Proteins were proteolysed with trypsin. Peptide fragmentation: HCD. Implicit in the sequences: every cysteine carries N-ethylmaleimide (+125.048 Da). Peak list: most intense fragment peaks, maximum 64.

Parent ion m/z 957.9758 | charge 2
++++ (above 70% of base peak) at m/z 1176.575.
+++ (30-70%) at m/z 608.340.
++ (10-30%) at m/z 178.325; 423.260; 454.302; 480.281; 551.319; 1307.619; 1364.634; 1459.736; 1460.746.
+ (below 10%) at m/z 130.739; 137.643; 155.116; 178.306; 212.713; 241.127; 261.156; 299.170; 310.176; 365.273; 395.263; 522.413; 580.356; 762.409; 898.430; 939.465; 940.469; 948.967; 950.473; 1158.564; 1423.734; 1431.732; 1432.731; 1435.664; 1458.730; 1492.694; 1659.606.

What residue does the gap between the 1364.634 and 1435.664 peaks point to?
Observed 71.030, residue mass 71.037, matched to alanine (A).

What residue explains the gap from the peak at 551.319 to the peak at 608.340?
Taking the difference yields 57.021, in agreement with glycine (G), residue mass 57.021.

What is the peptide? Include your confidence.
  [-17.0265]-QVVLGAGMPESTEATTVNK (prob. 99%)

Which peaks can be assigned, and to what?
| m/z | ion |
|---|---|
| 261.156 | y2 |
| 299.170 | LGAG internal |
| 310.176 | b3 |
| 395.263 | a4 |
| 423.260 | b4 |
| 480.281 | b5 |
| 551.319 | b6 |
| 608.340 | b7 |
| 948.967 | precursor-H2O^2 |
| 950.473 | y9 |
| 1158.564 | y11-H2O |
| 1176.575 | y11 |
| 1307.619 | y12 |
| 1364.634 | y13 |
| 1435.664 | y14 |
| 1492.694 | y15 |

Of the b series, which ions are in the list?
b3, b4, b5, b6 and b7.

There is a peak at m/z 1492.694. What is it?
Ion y15 is the peak at m/z 1492.694: the last 15 residues (GAGMPESTEATTVNK), charge 1+.